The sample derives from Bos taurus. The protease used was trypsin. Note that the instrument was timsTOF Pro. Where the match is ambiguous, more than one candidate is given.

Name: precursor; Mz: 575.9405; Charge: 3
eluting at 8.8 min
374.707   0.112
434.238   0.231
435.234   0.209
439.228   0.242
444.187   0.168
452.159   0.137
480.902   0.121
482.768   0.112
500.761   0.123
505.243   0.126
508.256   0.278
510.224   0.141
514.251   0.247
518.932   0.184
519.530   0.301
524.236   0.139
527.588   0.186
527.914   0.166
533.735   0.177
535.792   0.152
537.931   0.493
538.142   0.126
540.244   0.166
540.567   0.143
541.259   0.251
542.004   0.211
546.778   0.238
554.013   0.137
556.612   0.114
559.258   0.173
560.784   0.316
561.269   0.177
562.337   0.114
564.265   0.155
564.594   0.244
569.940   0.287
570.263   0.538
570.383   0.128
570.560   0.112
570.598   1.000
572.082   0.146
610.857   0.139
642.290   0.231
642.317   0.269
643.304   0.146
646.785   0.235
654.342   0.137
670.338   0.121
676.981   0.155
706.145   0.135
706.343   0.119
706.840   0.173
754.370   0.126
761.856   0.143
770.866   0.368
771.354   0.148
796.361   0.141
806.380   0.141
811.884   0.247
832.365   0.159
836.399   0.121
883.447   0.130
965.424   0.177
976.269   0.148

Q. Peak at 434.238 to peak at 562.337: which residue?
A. Observed 128.099, residue mass 128.095, matched to lysine (K).

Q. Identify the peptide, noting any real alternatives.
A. NAEQYKDQ(deam)ADKASTR (prob. 95%)

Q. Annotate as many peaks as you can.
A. 374.707 -> y7++, 434.238 -> y4, 439.228 -> y8++, 514.251 -> y13+++, 560.784 -> y10++, 562.337 -> y5, 569.940 -> precursor-H2O+++, 570.263 -> precursor-NH3+++, 570.598 -> precursor-NH3+++ M+1, 642.317 -> y11++, 646.785 -> b11++, 706.343 -> y12++, 706.840 -> y12++ M+1, 761.856 -> y13-H2O++, 770.866 -> y13++, 806.380 -> y14++